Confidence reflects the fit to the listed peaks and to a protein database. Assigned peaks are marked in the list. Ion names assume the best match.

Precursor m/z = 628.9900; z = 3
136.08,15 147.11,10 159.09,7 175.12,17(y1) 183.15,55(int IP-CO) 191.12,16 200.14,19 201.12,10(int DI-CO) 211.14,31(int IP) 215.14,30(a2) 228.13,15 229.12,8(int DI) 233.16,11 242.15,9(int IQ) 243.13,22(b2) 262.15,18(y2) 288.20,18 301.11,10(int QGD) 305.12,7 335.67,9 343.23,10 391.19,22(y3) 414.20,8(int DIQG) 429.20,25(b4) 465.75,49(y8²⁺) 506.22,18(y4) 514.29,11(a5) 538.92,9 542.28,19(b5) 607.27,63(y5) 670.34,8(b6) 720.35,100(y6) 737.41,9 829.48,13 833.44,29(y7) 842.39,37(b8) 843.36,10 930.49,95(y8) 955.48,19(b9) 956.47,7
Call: LEADIQGDIPILTDESR
Estimated probability: 99%
PTMs: none
Calculated monoisotopic mass: 1883.9476 Da
Mass error: +0.3 ppm
Cleavages seen: 13 of 16
From protein: Nidogen (PSYICH_LOCUS5710, A0A9P0GBN4)
Protein positions: 419-435
Order not fixed by the main ion series: L1-E2, A3-D4, G7-D8

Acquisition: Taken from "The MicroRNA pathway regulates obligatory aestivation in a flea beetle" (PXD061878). The sample derives from Psylliodes chrysocephalus. Sample details: material: whole body, adult females (pool of 4). Digestion protease: trypsin. The mass spectrometer used was Q Exactive, with HCD as the fragmentation method.